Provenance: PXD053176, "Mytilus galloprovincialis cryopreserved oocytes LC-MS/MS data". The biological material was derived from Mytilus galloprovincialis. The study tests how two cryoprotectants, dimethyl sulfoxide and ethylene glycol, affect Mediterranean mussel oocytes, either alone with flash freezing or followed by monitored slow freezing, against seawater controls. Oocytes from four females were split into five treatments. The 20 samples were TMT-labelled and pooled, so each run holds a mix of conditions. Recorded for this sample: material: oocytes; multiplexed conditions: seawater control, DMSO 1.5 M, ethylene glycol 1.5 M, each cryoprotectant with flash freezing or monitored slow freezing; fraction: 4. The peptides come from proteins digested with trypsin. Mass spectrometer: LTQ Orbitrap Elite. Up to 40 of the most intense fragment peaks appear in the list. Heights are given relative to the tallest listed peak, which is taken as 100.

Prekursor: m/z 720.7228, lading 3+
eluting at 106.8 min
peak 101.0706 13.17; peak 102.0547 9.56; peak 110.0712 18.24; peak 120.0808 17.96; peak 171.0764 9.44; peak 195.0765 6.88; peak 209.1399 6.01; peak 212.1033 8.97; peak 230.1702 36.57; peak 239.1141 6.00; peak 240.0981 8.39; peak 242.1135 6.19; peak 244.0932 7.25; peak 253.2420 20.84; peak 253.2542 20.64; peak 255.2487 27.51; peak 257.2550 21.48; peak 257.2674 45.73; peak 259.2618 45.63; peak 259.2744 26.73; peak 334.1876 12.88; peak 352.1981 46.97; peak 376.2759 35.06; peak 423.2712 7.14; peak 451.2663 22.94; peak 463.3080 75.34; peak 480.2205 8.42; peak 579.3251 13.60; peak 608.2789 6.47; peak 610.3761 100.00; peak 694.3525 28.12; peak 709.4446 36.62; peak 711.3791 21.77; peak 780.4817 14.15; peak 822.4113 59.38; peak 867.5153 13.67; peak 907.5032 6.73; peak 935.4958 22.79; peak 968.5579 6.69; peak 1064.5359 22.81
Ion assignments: 376.2759 -> y1 +K(+229.16), 463.3080 -> y2 +S, 610.3761 -> y3 +F, 709.4446 -> y4 +V, 780.4817 -> y5 +A, 867.5153 -> y6 +S, 968.5579 -> y7 +T, 352.1981 -> b3 +LTH, 451.2663 -> b4 +V, 579.3251 -> b5 +Q, 694.3525 -> b6 +D, 822.4113 -> b7 +Q, 935.4958 -> b8 +L, 1064.5359 -> b9 +E, 334.1876 -> b3-H2O, 423.2712 -> a4, 907.5032 -> a8, 239.1141 -> int(TH), 244.0932 -> int(QD), 480.2205 -> int(HVQD), 101.0706 -> immonium Q, 102.0547 -> immonium E, 110.0712 -> immonium H, 120.0808 -> immonium F, 230.1702 -> intact tag
Proposed peptide: LTHVQDQLEQTSAVFSK(+229.16) - 0.99
Bonds covered: 14 of 16
Protein match: Vitellogenin (MGAL_10B083961, A0A8B6F3S5)
Position in protein: 538-554